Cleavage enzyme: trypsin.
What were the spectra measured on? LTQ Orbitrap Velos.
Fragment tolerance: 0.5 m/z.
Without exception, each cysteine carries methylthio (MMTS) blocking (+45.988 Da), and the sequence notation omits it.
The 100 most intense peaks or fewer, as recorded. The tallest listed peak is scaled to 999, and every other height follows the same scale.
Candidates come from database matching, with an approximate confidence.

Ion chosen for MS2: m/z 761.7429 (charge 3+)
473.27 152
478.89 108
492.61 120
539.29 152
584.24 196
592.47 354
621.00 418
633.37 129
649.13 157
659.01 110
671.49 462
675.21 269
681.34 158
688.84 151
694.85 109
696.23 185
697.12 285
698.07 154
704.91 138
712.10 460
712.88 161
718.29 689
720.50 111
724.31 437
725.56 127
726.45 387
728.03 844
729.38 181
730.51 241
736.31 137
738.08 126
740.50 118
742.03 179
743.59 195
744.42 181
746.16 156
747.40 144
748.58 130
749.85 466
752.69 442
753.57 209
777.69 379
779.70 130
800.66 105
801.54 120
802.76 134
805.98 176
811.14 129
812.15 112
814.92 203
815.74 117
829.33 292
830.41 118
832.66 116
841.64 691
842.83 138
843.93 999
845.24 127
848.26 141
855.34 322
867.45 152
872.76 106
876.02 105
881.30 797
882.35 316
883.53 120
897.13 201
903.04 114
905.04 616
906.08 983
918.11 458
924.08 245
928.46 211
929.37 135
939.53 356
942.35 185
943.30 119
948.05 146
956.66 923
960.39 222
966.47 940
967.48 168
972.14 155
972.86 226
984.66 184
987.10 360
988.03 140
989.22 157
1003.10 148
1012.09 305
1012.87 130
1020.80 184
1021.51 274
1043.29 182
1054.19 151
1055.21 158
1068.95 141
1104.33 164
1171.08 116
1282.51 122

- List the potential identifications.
  1. (ac)-AEETEQVITGTVKEPLDLLR (confidence 99%)

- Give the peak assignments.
  * 906.08 = y16^2+
* 956.66 = y17^2+
* 728.03 = y13^2+
* 841.64 = y15^2+
* 671.49 = y12^2+
* 724.31 = y19^3+
* 621.00 = y11^2+
* 726.45 = y6
* 777.69 = y14^2+
* 592.47 = y10^2+
* 855.34 = y7
* 829.33 = b7
* 1055.21 = b19^2+
* 473.27 = b4
* 779.70 = b14^2+
* 830.41 = b7 13C

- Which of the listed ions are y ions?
  y6, y7, y10, y11, y12, y13, y14, y15, y16, y17 and y19.